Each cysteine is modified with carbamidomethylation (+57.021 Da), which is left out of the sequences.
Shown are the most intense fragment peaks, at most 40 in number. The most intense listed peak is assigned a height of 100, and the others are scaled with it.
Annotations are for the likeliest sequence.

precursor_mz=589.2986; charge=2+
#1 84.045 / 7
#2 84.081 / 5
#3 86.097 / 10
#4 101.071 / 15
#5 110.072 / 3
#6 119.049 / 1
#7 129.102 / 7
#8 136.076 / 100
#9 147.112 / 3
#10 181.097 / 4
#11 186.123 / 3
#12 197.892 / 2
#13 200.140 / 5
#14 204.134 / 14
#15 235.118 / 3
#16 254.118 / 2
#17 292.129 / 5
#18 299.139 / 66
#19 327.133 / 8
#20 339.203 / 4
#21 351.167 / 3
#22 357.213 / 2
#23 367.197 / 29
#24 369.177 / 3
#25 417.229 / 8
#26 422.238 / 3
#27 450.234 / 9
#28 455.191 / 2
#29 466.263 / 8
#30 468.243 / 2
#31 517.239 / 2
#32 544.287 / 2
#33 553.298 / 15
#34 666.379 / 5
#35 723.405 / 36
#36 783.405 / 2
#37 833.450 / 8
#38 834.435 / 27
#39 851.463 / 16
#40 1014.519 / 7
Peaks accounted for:
mz,ion
84.045,imm(Q-NH3)
84.081,imm(K-NH3)
86.097,imm(L/I)
101.071,imm(Q)
129.102,y(1)-H2O
136.076,imm(Y)
147.112,y(1)
186.123,y(2)-H2O
204.134,y(2)
292.129,internal YQ
299.139,a(2)
327.133,b(2)
357.213,internal GLSV
367.197,y(3)
417.229,y(8)-H2O^2+
455.191,b(3)
466.263,y(4)
553.298,y(5)
666.379,y(6)
723.405,y(7)
833.450,y(8)-H2O
834.435,y(8)-NH3
851.463,y(8)
1014.519,y(9)
Ranking:
1. YYQGLSVYGK [confident]
Mods: none; Theoretical neutral mass: 1176.5815 Da; Bonds covered: 9 of 9; From protein: Ankyrin repeat protein (SMACR_04900, A0A8S8ZRJ0); Residues: 1342-1351; Neutral mass: 1176.583 Da

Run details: This one is from Sordaria macrospora. Proteogenomics study refining the genome annotation of the model fungus Sordaria macrospora by combining database searches, six-frame translation and de novo peptide sequencing. Wild-type mycelium was grown in different media (BMM, CM, SWG) and for different times (2 to 7 days) to cover developmental and physiological states, including detection of A-to-I RNA editing events. Conditions of this sample: strain: R19027 (wild type); genotype: wild type; genome: PRJNA391581; material: mycelium; time: 7 days; medium: BMM liquid medium; method: trypsin digestion, pH 8. Digestion enzyme: trypsin.